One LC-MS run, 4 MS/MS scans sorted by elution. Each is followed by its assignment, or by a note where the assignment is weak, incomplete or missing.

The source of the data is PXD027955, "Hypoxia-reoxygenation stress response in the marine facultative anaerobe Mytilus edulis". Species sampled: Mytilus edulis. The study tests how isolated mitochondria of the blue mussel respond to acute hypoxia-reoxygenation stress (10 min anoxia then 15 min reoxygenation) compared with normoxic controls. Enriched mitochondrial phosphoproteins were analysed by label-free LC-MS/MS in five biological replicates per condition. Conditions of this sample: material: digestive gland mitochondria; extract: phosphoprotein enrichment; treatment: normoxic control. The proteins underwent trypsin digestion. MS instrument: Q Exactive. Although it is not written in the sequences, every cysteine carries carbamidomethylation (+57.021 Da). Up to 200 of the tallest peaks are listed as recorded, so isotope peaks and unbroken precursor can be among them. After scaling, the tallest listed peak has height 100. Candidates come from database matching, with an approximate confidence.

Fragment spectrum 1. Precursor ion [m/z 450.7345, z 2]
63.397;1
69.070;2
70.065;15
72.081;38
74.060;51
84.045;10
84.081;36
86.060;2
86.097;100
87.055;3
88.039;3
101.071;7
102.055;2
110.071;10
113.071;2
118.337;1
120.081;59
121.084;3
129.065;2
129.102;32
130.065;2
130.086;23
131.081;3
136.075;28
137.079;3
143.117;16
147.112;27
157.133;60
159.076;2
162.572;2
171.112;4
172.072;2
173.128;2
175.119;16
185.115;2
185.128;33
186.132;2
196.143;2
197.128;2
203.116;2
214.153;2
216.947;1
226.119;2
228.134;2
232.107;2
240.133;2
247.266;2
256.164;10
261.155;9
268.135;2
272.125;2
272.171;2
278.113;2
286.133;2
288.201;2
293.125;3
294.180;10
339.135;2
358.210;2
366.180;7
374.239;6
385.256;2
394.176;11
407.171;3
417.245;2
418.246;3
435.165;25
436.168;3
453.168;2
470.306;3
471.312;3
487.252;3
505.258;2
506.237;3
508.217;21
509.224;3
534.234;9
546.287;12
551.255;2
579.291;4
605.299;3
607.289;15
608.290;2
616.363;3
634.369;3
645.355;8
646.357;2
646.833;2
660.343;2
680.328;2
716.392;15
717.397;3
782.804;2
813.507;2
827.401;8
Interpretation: none found

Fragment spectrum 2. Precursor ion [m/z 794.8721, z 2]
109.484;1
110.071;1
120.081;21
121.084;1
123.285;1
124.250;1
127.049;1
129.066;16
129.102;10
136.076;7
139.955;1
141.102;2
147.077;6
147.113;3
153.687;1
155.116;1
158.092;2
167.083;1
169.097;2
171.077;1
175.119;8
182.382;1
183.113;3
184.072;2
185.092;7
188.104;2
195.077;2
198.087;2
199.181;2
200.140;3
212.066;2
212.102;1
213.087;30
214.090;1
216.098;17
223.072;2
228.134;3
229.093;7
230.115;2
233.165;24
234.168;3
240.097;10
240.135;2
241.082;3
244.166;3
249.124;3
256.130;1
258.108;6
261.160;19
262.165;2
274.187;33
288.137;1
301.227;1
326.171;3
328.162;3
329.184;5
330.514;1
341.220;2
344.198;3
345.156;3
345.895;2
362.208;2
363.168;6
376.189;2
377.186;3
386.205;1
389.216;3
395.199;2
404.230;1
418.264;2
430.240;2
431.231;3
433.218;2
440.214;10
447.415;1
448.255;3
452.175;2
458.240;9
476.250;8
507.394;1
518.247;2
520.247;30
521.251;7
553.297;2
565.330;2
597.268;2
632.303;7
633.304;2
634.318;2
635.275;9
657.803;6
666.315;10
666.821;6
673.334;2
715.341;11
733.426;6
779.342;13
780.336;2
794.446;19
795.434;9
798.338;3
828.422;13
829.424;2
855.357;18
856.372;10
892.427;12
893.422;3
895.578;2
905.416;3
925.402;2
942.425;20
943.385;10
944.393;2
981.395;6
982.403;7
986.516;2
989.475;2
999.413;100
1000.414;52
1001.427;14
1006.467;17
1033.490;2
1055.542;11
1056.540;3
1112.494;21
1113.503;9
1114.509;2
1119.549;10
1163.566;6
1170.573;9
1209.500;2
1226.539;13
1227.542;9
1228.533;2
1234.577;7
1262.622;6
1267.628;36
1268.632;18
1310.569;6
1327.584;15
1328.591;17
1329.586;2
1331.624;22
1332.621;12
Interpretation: unassigned

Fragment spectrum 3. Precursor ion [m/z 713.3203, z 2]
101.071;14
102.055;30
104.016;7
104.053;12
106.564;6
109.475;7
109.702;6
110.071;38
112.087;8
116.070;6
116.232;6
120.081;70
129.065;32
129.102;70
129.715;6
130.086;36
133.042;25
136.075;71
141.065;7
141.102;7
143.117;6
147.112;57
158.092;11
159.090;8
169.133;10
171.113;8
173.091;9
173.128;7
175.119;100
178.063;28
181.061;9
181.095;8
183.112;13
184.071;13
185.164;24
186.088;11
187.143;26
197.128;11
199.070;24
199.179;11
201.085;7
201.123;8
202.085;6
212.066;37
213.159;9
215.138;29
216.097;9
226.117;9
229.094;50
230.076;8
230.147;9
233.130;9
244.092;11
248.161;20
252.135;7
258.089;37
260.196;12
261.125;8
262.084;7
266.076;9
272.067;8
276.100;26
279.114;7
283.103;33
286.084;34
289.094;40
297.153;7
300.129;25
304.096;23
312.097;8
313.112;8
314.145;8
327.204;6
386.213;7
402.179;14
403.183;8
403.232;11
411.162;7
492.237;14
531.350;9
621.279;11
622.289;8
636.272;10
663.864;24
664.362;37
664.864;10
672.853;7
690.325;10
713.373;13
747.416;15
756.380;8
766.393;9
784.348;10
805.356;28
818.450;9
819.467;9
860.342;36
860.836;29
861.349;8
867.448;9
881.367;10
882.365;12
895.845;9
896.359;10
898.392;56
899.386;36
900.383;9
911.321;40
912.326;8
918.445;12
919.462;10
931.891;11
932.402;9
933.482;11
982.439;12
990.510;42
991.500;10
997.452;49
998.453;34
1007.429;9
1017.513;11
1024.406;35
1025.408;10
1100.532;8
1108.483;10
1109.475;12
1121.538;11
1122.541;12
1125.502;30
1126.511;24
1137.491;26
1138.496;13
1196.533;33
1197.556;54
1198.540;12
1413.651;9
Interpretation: unassigned

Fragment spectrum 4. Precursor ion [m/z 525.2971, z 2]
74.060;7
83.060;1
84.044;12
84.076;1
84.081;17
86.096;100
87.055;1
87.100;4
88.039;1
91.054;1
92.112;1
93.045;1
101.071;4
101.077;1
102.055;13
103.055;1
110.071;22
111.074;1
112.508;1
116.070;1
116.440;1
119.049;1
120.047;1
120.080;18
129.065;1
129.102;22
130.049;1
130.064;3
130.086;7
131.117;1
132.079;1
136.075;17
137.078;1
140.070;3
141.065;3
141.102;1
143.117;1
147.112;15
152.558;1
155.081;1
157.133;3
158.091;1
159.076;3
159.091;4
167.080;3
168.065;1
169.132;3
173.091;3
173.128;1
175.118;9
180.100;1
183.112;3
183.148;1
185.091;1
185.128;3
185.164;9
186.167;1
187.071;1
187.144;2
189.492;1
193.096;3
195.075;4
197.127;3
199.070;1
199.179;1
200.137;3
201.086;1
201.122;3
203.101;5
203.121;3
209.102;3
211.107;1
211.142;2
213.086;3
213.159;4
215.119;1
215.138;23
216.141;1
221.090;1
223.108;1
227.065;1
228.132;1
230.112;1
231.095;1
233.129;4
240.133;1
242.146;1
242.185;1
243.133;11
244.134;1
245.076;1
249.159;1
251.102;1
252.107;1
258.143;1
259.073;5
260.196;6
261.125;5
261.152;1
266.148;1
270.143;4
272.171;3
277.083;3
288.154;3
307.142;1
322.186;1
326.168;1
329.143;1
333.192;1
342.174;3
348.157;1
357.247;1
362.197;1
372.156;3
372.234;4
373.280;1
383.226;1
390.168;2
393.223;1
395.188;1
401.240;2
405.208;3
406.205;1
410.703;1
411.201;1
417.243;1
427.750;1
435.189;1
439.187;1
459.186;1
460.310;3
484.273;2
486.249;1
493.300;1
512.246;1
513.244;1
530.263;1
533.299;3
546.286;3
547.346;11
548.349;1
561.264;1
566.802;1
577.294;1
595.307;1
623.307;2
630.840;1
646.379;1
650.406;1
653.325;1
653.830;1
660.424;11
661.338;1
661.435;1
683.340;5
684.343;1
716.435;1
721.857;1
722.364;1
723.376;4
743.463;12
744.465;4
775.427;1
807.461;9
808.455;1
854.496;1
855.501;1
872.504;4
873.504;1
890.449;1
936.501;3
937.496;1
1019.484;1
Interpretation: no reliable match